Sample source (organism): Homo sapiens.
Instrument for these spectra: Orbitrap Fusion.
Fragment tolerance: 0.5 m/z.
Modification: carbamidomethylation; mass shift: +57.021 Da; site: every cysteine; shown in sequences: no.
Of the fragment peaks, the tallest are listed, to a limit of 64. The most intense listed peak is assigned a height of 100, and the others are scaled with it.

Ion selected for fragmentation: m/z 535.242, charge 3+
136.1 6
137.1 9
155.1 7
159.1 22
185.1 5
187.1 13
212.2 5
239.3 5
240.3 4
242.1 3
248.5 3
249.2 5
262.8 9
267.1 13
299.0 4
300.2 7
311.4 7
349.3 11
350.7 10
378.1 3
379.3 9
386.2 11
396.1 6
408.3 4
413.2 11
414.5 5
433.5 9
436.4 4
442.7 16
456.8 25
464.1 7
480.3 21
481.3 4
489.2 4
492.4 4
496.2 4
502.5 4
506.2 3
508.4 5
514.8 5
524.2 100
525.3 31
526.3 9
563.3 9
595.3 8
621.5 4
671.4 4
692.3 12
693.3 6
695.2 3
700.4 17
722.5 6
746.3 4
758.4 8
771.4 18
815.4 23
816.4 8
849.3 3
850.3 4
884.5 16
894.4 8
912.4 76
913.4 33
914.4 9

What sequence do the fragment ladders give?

Precursor m/z 535.242 at 3+ works out to 1602.704 Da neutral mass.

The y series goes from the C-terminus, and its starting value is water plus a proton (19.018):
y ion 185.1: +166.1 = residues not identified by this step
y ion 242.1: +57.0 = G
y ion 379.3: +137.2 = H
y ion 480.3: +101.0 = T
y ion 595.3: +115.0 = D
y ion 758.4: +163.1 = Y
y ion 815.4: +57.0 = G
y ion 912.4: +97.0 = P
Beyond the last y ion, up to the whole peptide (MH+): 691.3 = residues not identified by this step

b series, read from the N-terminus, beginning at a proton (1.007):
b2 267.1: +266.1 = a gap that may be E + H (this step gives no order)
b3 396.1: +129.0 = E
b4 524.2: +128.1 = K/Q
b6 692.3: +168.1 = a gap that may be A + P (this step gives no order)

These singly charged ions give only part of the sequence: (266.1 Da)E(K/Q)(168.1 Da)PGYDTHG(166.1 Da).

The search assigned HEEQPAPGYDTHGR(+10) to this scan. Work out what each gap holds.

266.1: HE, 266.102 by calculation
168.1: PA, 168.090 by calculation
166.1: R(+10), 166.109 by calculation
Total: 1602.705 Da calculated, 1602.704 Da from the precursor.

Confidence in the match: 0.99
Matched peaks: Imm-Y at 136.1 | y1 at 185.1 | y2 at 242.1 | b2-H2O at 249.2 | b4++ at 262.8 | b2 at 267.1 | y3 at 379.3 | b7-H2O++ at 386.2 | b3 at 396.1 | y7++ at 408.3 | y8++ at 456.8 | y4 at 480.3 | y4 isotope at 481.3 | y9++ at 492.4 | b4-H2O at 506.2 | b4 at 524.2 | b4 isotope at 525.3 | y5 at 595.3 | b6 at 692.3 | b6 isotope at 693.3 | y6 at 758.4 | y7 at 815.4 | y7 isotope at 816.4 | y8 at 912.4 | y8 isotope at 913.4